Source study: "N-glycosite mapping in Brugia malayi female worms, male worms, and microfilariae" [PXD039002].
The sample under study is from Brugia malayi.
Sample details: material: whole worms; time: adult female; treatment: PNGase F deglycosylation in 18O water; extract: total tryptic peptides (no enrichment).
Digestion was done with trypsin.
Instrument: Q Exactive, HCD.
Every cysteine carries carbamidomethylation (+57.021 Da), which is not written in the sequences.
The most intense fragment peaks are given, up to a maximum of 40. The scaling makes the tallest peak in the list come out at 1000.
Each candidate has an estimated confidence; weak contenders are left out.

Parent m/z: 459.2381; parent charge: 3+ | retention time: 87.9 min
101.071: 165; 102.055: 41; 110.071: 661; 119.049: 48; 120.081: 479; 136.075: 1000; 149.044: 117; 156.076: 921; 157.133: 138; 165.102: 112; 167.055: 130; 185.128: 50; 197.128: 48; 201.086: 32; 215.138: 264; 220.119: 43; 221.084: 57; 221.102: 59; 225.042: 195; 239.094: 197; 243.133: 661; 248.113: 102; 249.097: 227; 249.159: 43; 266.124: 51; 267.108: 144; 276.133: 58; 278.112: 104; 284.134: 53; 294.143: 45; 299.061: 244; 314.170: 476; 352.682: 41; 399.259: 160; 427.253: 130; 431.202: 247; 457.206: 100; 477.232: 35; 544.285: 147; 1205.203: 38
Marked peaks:
Y immonium: 136.075
y1: 156.076
H immonium: 110.071
b2: 243.133
F immonium: 120.081
b3: 314.170
a2: 215.138
y3: 431.202
Q immonium: 101.071
a4: 399.259
y4: 544.285
y2-NH3: 267.108
AI-CO internal: 157.133
b4: 427.253
YN internal: 278.112
FQ internal: 276.133
y2: 284.134
y2-H2O: 266.124
AI internal: 185.128
E immonium: 102.055
EAIY internal: 477.232
EA internal: 201.086
Proposed peptide: LEAIYNQLFQH
Chance of being right: 99%
Other candidates: none
Mass error: -0.5 ppm | Bond coverage: 7 of 10 | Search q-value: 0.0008 | Taxon: Brugia malayi | Observed mass: 1374.692 Da | Cleavage: one end was not made by the enzyme